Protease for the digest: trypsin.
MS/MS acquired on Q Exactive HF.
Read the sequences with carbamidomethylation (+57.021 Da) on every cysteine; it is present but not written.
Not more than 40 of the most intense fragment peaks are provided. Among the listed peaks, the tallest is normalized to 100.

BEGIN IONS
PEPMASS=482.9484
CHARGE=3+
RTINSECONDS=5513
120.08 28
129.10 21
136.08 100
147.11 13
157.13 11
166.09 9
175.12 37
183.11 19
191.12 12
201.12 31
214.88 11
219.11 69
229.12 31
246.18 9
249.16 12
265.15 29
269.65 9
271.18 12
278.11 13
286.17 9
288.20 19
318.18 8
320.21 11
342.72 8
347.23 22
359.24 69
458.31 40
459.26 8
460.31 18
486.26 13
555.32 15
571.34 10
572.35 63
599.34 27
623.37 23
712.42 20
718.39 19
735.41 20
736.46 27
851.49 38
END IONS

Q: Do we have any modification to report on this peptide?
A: No modification to report.

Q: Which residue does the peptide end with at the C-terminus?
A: R (arginine).

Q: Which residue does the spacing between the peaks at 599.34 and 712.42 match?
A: It works out to 113.08, which fits leucine or isoleucine (L/I) (residue mass 113.08).

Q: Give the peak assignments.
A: 136.08: imm(Y) | 175.12: y1+ | 201.12: a2+ | 229.12: b2+ | 271.18: y2-NH3+ | 278.11: internal-YN | 288.20: y2+ | 359.24: y3+ | 458.31: y4+ | 486.26: b4+ | 555.32: y5-NH3+ | 571.34: a5+ | 572.35: y5+ | 599.34: b5+ | 712.42: b6+ | 718.39: y6-NH3+ | 735.41: y6+

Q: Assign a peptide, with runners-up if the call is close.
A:
  LDKELLYNVALR, 99%

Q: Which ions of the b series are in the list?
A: b2, b4, b5 and b6.

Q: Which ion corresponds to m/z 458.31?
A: The peak at m/z 458.31 is the ion y4+, which here means the last 4 residues (VALR), charge 1+.

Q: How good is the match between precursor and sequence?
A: The error is -0.6 ppm, given a calculated m/z of 482.9487.